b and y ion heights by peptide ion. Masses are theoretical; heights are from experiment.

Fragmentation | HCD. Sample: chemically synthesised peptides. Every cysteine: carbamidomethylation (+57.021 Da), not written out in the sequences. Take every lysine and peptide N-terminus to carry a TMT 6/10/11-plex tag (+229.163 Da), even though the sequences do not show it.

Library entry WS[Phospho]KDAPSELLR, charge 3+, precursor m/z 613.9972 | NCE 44
175.119 , 999 = y1+ | 288.203 , 100 = y2+
401.287 , 290 = y3+ | 416.250 , 180 = b1+
528.270 , 100 = b4++ | 530.330 , 40 = y4+
563.789 , 50 = b5++ | 617.362 , 70 = y5+
629.372 , 50 = y9++ | 714.414 , 250 = y6+
785.452 , 699 = y7+ | 900.479 , 70 = y8+

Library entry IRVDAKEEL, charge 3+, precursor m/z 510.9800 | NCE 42
132.102 , 140 = y1+ | 250.181 , 270 = b2++
299.716 , 20 = b3++ | 343.254 , 160 = b1+
357.229 , 999 = b4++ | 392.748 , 30 = b5++
499.355 , 20 = b2+ | 594.843 , 80 = y8++
713.451 , 150 = b4+ | 747.445 , 70 = y4+
784.488 , 150 = b5+ | 818.482 , 230 = y5+
933.509 , 70 = y6+ | 1032.578 , 30 = y7+

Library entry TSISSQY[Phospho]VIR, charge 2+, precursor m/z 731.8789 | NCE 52
175.119 , 999 = y1+ | 288.203 , 160 = y2+
331.218 , 350 = b1+ | 387.271 , 70 = y3+
418.250 , 599 = b2+ | 531.334 , 350 = b3+
618.366 , 290 = b4+ | 630.301 , 20 = y4+
705.398 , 140 = b5+ | 833.457 , 100 = b6+
932.424 , 20 = y7+

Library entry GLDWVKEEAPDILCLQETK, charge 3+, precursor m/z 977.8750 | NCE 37
287.192 , 90 = b1+ | 376.276 , 480 = y1+
400.276 , 90 = b2+ | 477.323 , 380 = y2+
515.303 , 719 = b3+ | 579.358 , 140 = b6++
606.366 , 300 = y3+ | 643.879 , 230 = b7++
701.382 , 150 = b4+ | 708.400 , 629 = b8++
723.397 , 20 = y10++ | 734.425 , 320 = y4+
743.919 , 430 = b9++ | 792.445 , 30 = b10++
800.450 , 140 = b5+ | 847.509 , 200 = y5+
849.959 , 999 = b11++ | 906.501 , 210 = b12++
963.043 , 170 = b13++ | 1007.539 , 250 = y6+
1043.058 , 90 = b14++ | 1066.587 , 40 = y14++
1099.600 , 20 = b15++ | 1116.121 , 20 = y15++
1120.623 , 140 = y7+ | 1157.708 , 30 = b6+
1163.630 , 30 = b16++ | 1209.161 , 70 = y16++
1228.151 , 10 = b17++ | 1233.707 , 110 = y8+
1266.675 , 10 = y17++ | 1278.675 , 20 = b18++
1286.751 , 40 = b7+ | 1348.734 , 20 = y9+
1415.793 , 50 = b8+ | 1445.787 , 130 = y10+
1486.831 , 50 = b9+ | 1516.824 , 40 = y11+
1645.867 , 30 = y12+ | 1698.910 , 20 = b11+

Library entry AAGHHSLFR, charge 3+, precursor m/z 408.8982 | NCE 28
175.119 , 589 = y1+ | 283.666 , 70 = b4++
301.207 , 60 = b1+ | 322.187 , 60 = y2+
330.185 , 749 = y5++ | 352.195 , 120 = b5++
372.244 , 70 = b2+ | 395.712 , 150 = b6++
398.714 , 30 = y6++ | 429.266 , 500 = b3+
435.271 , 180 = y3+ | 452.254 , 50 = b7++
462.744 , 30 = y8++ | 522.303 , 999 = y4+
525.788 , 50 = b8++ | 566.325 , 789 = b4+
659.362 , 290 = y5+